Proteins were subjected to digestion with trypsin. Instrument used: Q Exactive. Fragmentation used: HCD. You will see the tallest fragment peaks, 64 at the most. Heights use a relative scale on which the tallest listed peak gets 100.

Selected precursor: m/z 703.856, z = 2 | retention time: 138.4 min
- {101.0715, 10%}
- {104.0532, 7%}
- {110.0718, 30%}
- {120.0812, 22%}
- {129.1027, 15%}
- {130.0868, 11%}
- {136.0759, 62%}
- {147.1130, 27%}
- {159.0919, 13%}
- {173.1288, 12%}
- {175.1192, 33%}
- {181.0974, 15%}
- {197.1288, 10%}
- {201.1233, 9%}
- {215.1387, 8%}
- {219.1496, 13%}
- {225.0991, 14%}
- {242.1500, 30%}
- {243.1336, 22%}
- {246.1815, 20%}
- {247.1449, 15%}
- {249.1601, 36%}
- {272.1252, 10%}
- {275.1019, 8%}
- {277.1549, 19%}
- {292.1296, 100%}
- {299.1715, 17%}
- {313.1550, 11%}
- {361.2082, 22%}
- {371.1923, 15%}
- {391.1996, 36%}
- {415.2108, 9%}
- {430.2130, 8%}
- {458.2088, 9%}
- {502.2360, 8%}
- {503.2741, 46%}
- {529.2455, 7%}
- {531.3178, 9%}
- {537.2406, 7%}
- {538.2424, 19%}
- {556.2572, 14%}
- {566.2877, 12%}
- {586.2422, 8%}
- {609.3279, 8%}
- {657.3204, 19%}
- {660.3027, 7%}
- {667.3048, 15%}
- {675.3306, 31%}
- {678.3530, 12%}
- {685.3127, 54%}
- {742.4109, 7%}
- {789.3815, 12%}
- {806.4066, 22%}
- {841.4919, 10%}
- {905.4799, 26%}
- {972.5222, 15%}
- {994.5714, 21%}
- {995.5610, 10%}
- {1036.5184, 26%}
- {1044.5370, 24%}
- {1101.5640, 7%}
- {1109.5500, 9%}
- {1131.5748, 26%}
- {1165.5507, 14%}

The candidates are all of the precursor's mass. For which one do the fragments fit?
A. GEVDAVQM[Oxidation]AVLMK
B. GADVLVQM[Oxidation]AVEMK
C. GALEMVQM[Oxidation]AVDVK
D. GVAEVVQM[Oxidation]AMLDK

The answer is C, GALEMVQM[Oxidation]AVDVK. b and y ions matched to peaks: 2 for A, 2 for B, 12 for C and 2 for D.

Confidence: 0.99
Ion assignments:
147.1130,y1 +K
246.1815,y2 +V
361.2082,y3 +D
531.3178,y5 +AV
678.3530,y6 +M[Oxidation]
806.4066,y7 +Q
905.4799,y8 +V
1036.5184,y9 +M
1165.5507,y10 +E
242.1500,b3 +GAL
371.1923,b4 +E
502.2360,b5 +M
129.1027,y1-H2O
130.0868,y1-NH3
742.4109,y7-CH4SO
789.3815,y7-NH3
972.5222,y9-CH4SO
1101.5640,y10-CH4SO
101.0715,a2
104.0532,imm(M)